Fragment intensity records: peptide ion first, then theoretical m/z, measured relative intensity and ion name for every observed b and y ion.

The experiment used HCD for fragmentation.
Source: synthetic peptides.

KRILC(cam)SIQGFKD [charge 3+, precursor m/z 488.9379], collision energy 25
134.045 : 197 [y1]; 256.189 : 45 [b4 2+]; 262.140 : 314 [y2]; 285.203 : 27 [b2]
297.648 : 170 [y5 2+]; 336.205 : 233 [b5 2+]; 354.190 : 97 [y6 2+]; 379.721 : 327 [b6 2+]
397.706 : 29 [y7 2+]; 398.287 : 18 [b3]; 409.208 : 84 [y3]; 436.263 : 852 [b7 2+]
466.230 : 786 [y4]; 477.721 : 67 [y8 2+]; 500.292 : 501 [b8 2+]; 511.371 : 91 [b4]
528.803 : 218 [b9 2+]; 534.263 : 19 [y9 2+]; 594.288 : 999 [y5]; 602.337 : 733 [b10 2+]
666.384 : 188 [b11 2+]; 668.856 : 63 [y11 2+]; 671.402 : 45 [b5]; 707.372 : 137 [y6]
758.434 : 136 [b6]; 794.404 : 154 [y7]; 871.518 : 127 [b7]; 954.435 : 26 [y8]
1056.598 : 26 [b9]; 1203.667 : 10 [b10]

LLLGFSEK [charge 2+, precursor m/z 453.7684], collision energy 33
147.113 : 144 [y1]; 227.175 : 348 [b2]; 276.155 : 57 [y2]; 363.187 : 215 [y3]
510.256 : 103 [y4]; 567.277 : 437 [y5]; 680.361 : 999 [y6]; 793.445 : 213 [y7]

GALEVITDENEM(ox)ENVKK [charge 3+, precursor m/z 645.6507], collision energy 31
129.066 : 130 [b2]; 147.113 : 205 [y1]; 242.150 : 523 [b3]; 275.208 : 211 [y2]
371.193 : 315 [b4]; 374.276 : 56 [y3]; 470.261 : 173 [b5]; 488.319 : 71 [y4]
504.245 : 26 [y8 2+]; 568.766 : 120 [y9 2+]; 617.362 : 58 [y5]; 626.280 : 229 [y10 2+]
676.804 : 967 [y11 2+]; 733.346 : 999 [y12 2+]; 764.397 : 113 [y6]; 782.880 : 876 [y13 2+]
847.401 : 488 [y14 2+]; 893.440 : 68 [y7]; 894.920 : 25 [b16 2+]; 903.943 : 136 [y15 2+]
1007.483 : 123 [y8]; 1136.525 : 78 [y9]; 1251.552 : 113 [y10]; 1352.600 : 274 [y11]
1465.684 : 41 [y12]

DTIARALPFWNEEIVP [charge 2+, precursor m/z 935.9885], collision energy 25
116.071 : 108 [y1]; 215.139 : 181 [y2]; 330.166 : 10 [b3]; 401.203 : 13 [b4]
557.304 : 25 [b5]; 586.308 : 26 [y5]; 586.317 : 26 [b10 2+]; 628.341 : 39 [b6]
643.338 : 59 [b11 2+]; 707.859 : 225 [b12 2+]; 735.891 : 9 [y12 2+]; 741.425 : 999 [b7]
772.381 : 786 [b13 2+]; 828.923 : 471 [b14 2+]; 838.478 : 34 [b8]; 878.457 : 227 [b15 2+]
878.475 : 227 [y15 2+]; 985.547 : 126 [b9]; 1130.552 : 27 [y9]; 1171.626 : 183 [b10]
1285.669 : 48 [b11]; 1414.711 : 31 [b12]; 1543.754 : 135 [b13]; 1656.838 : 120 [b14]
1755.906 : 18 [b15]; 1755.943 : 18 [y15]

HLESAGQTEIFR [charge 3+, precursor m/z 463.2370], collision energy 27
175.119 : 253 [y1]; 251.150 : 324 [b2]; 269.635 : 57 [b5 2+]; 298.145 : 50 [b6 2+]
322.187 : 417 [y2]; 333.184 : 64 [y5 2+]; 380.193 : 119 [b3]; 412.698 : 55 [b8 2+]
435.271 : 794 [y3]; 467.225 : 336 [b4]; 538.262 : 480 [b5]; 564.314 : 757 [y4]
595.283 : 447 [b6]; 665.362 : 999 [y5]; 723.342 : 268 [b7]; 793.420 : 52 [y6]
850.442 : 35 [y7]; 953.432 : 47 [b9]

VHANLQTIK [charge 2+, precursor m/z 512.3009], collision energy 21
147.113 : 76 [y1]; 237.135 : 716 [b2]; 260.197 : 24 [y2]; 308.172 : 133 [b3]
361.245 : 35 [y3]; 382.706 : 21 [b7 2+]; 422.215 : 23 [b4]; 462.767 : 861 [y8 2+]
489.303 : 25 [y4]; 535.299 : 29 [b5]; 602.387 : 22 [y5]; 663.357 : 27 [b6]
716.430 : 133 [y6]; 764.405 : 53 [b7]; 787.467 : 999 [y7]; 877.489 : 45 [b8]
924.526 : 13 [y8]

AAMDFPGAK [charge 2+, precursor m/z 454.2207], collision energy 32
143.081 : 257 [b2]; 147.113 : 44 [y1]; 218.150 : 55 [y2]; 260.150 : 3 [y5 2+]
274.122 : 8 [b3]; 275.171 : 70 [y3]; 372.224 : 999 [y4]; 383.184 : 30 [y7 2+]
389.149 : 12 [b4]; 418.702 : 1 [y8 2+]; 519.293 : 415 [y5]; 634.320 : 511 [y6]
690.292 : 2 [b7]; 765.360 : 339 [y7]; 836.397 : 67 [y8]

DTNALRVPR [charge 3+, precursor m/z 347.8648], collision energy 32
136.589 : 14 [y2 2+]; 175.119 : 275 [y1]; 217.082 : 56 [b2]; 264.174 : 157 [y4 2+]
272.172 : 270 [y2]; 320.716 : 167 [y5 2+]; 356.235 : 445 [y6 2+]; 371.240 : 150 [y3]
413.256 : 999 [y7 2+]; 463.780 : 231 [y8 2+]; 527.341 : 20 [y4]

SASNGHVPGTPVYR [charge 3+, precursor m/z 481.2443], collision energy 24
159.076 : 400 [b2]; 175.119 : 17 [y1]; 246.108 : 30 [b3]; 267.655 : 557 [y4 2+]
277.620 : 29 [b6 2+]; 318.179 : 31 [y5 2+]; 327.154 : 41 [b7 2+]; 338.182 : 62 [y2]
360.151 : 2 [b4]; 375.680 : 18 [b8 2+]; 395.216 : 254 [y7 2+]; 404.191 : 9 [b9 2+]
417.173 : 2 [b5]; 437.251 : 74 [y3]; 444.751 : 10 [y8 2+]; 454.715 : 52 [b10 2+]
503.241 : 4 [b11 2+]; 513.280 : 22 [y9 2+]; 534.303 : 611 [y4]; 541.791 : 42 [y10 2+]
554.232 : 111 [b6]; 598.812 : 75 [y11 2+]; 635.351 : 26 [y5]; 642.328 : 999 [y12 2+]
653.300 : 169 [b7]; 677.847 : 84 [y13 2+]; 692.373 : 60 [y6]; 750.353 : 32 [b8]
789.425 : 581 [y7]; 807.374 : 46 [b9]; 888.494 : 52 [y8]; 908.422 : 63 [b10]
1025.553 : 2 [y9]; 1082.574 : 2 [y10]

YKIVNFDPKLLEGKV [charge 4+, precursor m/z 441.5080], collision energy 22
118.086 : 7 [y1]; 246.181 : 3 [y2]; 273.168 : 5 [y5 2+]; 292.166 : 34 [b2]
295.192 : 9 [y8 3+]; 303.203 : 22 [y3]; 309.684 : 15 [b5 2+]; 329.710 : 3 [y6 2+]
382.557 : 19 [y10 3+]; 383.218 : 6 [b6 2+]; 393.758 : 10 [y7 2+]; 405.250 : 14 [b3]
440.732 : 94 [b7 2+]; 442.284 : 999 [y8 2+]; 491.289 : 4 [y13 3+]; 499.798 : 61 [y9 2+]
504.318 : 30 [b4]; 533.987 : 20 [y14 3+]; 545.329 : 19 [y5]; 573.332 : 80 [y10 2+]
609.848 : 12 [b10 2+]; 618.361 : 23 [b5]; 630.353 : 21 [y11 2+]; 658.413 : 40 [y6]
765.429 : 3 [b6]; 786.508 : 7 [y7]; 880.456 : 5 [b7]; 883.561 : 5 [y8]

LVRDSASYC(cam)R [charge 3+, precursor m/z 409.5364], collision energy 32
175.119 : 963 [y1]; 213.160 : 58 [b2]; 242.648 : 46 [b4 2+]; 249.610 : 73 [y3 2+]
286.164 : 23 [b5 2+]; 293.126 : 47 [y4 2+]; 335.150 : 757 [y2]; 369.261 : 55 [b3]
484.288 : 81 [b4]; 498.213 : 749 [y3]; 507.725 : 385 [y8 2+]; 557.259 : 788 [y9 2+]
571.320 : 368 [b5]; 585.245 : 999 [y4]; 642.357 : 284 [b6]; 656.282 : 86 [y5]
729.389 : 134 [b7]; 743.314 : 61 [y6]